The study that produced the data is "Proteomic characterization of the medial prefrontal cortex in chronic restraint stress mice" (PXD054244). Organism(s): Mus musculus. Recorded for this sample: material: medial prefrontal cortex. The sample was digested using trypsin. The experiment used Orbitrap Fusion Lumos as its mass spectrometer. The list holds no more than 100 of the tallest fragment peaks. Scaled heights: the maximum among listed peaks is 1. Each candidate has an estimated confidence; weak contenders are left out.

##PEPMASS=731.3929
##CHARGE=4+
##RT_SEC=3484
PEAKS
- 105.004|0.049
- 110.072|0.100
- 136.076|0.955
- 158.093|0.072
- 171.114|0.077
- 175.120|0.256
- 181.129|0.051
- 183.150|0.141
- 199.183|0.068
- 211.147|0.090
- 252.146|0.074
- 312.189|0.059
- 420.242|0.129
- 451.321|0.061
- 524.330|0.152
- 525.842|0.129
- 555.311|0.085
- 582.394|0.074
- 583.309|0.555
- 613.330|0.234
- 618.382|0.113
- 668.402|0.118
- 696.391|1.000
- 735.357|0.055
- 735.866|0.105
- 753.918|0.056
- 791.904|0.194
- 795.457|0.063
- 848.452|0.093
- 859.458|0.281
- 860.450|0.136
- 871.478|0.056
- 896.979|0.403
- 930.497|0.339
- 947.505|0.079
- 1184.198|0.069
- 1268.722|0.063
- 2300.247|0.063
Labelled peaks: 175.120 y1 +R; 524.330 y4 +LVH; 795.457 y6 +RD; 613.330 y10^2+; 735.357 y12^2+ +ED; 791.904 y13^2+ +L; 848.452 y14^2+ +L; 896.979 y15^2+ +P; 947.505 y16^2+ +T; 420.242 b1 +(tmtpro)-D; 583.309 b2 +Y; 696.391 b3 +I; 859.458 b4 +Y; 930.497 b5 +A; 158.093 y1-NH3; 555.311 a2; 668.402 a3; 171.114 internal-AV; 183.150 internal-PL-CO; 211.147 internal-PL; 110.072 immonium H; 136.076 immonium Y
Best match: (tmtpro)-DYIYAVTPLLEDALMDRDLVHR (0.99)
Precursor error: +4.9 ppm
Explained intensity: 82%
Bond coverage: 14 of 21
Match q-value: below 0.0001
Measured neutral mass: 2921.542 Da